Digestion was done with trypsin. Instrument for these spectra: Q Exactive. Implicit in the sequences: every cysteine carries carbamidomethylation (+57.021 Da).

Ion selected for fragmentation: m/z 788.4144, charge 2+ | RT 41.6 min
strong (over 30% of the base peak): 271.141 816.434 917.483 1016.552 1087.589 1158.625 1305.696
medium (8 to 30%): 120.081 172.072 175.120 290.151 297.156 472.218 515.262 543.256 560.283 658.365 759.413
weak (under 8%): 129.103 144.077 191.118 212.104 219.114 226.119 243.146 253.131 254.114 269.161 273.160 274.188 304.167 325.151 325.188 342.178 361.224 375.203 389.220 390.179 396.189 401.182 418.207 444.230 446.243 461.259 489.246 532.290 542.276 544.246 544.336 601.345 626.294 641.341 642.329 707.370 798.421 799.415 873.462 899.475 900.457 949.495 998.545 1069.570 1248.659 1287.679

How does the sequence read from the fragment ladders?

The precursor ion at m/z 788.4144 carries charge 2+, so its neutral mass is 1574.814 Da.

y series, C-terminal residue first, counted from water plus a proton (19.018):
y1 175.120: +156.102 = R
y2 274.188: +99.068 = V
y 601.345: +327.157 = an unassigned stretch
y 658.365: +57.020 = G
y 759.413: +101.048 = T
y 816.434: +57.021 = G
y 917.483: +101.049 = T
y 1016.552: +99.069 = V
y 1087.589: +71.037 = A
y 1158.625: +71.036 = A
y 1305.696: +147.071 = F
Delta mass, final y ion to intact peptide (MH+): 270.13 = a gap, perhaps N + R

In the b series, reading runs from the N-terminus and begins at a proton (1.007):
b2 172.072: +171.065 = a gap, perhaps G + N
b3 271.141: +99.069 = V
b4 418.207: +147.066 = F
b5 489.246: +71.039 = A
b6 560.283: +71.037 = A

So far the sequence reads (171.065 Da)VFAAVTGTG(327.157 Da)VR, with masses in place of the unread parts.

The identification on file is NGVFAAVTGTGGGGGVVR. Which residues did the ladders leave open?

171.065: NG, 171.064 by calculation
327.157: GGGGV, 327.154 by calculation
Total: 1574.817 Da calculated, 1574.814 Da from the precursor.

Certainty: near certain
Explained peaks:
ion	m/z
y11+	917.483
y12+	1016.552
y10+	816.434
b3+	271.141
y13+	1087.589
y15+	1305.696
y14+	1158.625
b2+	172.072
y8+	658.365
y9+	759.413
b6-NH3+	543.256
b5-NH3+	472.218
internal FAA	290.151
y1+	175.120
F immonium	120.081
b6+	560.283
y7+	601.345
a3+	243.146
internal FA	219.114
b3-NH3+	254.114
b4+	418.207
y11-H2O+	899.475
b5+	489.246
a6+	532.290
a2+	144.077
b4-NH3+	401.182
b3-H2O+	253.131
y13-H2O+	1069.570
internal VFAA	389.220
b10-H2O+	900.457
b7-NH3+	642.329
b9-H2O+	799.415
b6-H2O+	542.276
internal GVF	304.167
y10-H2O+	798.421
y12-H2O+	998.545
internal GVFA	375.203
internal FA-CO	191.118
b7-H2O+	641.341
y15-H2O+	1287.679
y2+	274.188